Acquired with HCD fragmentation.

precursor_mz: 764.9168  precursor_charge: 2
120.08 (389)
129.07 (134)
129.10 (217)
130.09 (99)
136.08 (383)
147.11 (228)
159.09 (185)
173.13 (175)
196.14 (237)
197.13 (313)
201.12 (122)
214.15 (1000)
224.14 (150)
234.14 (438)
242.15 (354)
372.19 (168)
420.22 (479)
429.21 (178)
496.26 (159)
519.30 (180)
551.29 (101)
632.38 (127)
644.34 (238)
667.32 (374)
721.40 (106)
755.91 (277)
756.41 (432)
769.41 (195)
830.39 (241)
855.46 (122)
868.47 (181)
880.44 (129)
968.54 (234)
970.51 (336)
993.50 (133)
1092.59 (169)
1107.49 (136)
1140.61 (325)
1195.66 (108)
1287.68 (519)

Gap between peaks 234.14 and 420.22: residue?
gap=186.08; residue=tryptophan (W); residue mass=186.08

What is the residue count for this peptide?
Residues: 13.

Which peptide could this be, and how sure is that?
QIFGLSNHLVWSK, probability 0.99

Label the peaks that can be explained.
[(120.08, "F immonium"), (129.10, "y(1)-H2O+"), (130.09, "y(1)-NH3+"), (147.11, "y(1)+"), (159.09, "W immonium"), (173.13, "int(LS-CO)"), (201.12, "int(LS)"), (214.15, "a(2)+"), (224.14, "b(2)-H2O+"), (234.14, "y(2)+"), (242.15, "b(2)+"), (372.19, "b(3)-NH3+"), (420.22, "y(3)+"), (429.21, "b(4)-NH3+"), (519.30, "y(4)+"), (632.38, "y(5)+"), (644.34, "y(11)++"), (755.91, "parent-H2O++"), (756.41, "parent-NH3++"), (880.44, "b(8)-NH3+"), (970.51, "y(8)+"), (1092.59, "b(10)-NH3+"), (1140.61, "y(10)+"), (1287.68, "y(11)+")]

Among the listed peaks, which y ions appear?
y1, y2, y3, y4, y5, y8, y10 and y11.

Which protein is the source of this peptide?
Bifunctional phosphoribosylaminoimidazole carboxylase/phosphoribosylaminoimidazole succinocarboxamide synthetase (PAICS, P22234), residues 389 to 401.

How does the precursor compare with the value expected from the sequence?
Computed m/z 764.9172, giving -0.5 ppm error.